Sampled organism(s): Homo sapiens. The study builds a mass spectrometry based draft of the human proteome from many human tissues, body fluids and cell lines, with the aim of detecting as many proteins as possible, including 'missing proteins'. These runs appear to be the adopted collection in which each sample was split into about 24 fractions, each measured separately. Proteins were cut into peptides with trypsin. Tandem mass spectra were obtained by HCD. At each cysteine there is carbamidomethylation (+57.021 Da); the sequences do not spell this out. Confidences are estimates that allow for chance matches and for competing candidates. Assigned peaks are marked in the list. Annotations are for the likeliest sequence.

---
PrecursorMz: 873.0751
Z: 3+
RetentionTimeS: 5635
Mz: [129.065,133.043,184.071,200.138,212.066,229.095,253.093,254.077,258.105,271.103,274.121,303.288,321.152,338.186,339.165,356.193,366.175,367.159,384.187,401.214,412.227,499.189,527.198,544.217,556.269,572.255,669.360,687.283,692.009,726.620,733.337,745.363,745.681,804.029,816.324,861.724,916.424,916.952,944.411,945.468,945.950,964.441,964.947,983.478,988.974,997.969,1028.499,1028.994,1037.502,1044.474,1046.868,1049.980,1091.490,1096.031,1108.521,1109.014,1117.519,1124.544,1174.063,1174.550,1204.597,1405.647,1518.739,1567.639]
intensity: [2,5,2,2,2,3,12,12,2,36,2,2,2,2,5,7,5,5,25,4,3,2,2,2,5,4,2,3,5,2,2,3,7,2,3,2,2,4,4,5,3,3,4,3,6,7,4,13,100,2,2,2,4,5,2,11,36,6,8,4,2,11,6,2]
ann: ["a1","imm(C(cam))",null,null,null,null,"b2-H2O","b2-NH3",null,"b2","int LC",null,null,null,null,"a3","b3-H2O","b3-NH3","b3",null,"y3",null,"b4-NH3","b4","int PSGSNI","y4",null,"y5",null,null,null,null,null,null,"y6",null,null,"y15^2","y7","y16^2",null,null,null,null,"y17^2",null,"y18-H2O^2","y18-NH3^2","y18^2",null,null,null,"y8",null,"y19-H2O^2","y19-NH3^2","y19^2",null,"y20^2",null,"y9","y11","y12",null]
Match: [Acetyl]-NNLCPSGSNIISNLFKEDCHQK
Match confidence: very strong, 99%
Modified residues: acetylation on the N-terminus
Molecular formula: C109H173N33O38S2
Calculated mass: 2616.2061 Da
Precursor mass error: -1.0 ppm
Explained intensity: 78%
Bonds covered: 15 of 21
Source protein: CD81 antigen (CD81, P60033)
Position in protein: 172-193
Order not shown by the fragments: N1-N2, S8-I10, S12-N13, H20-K22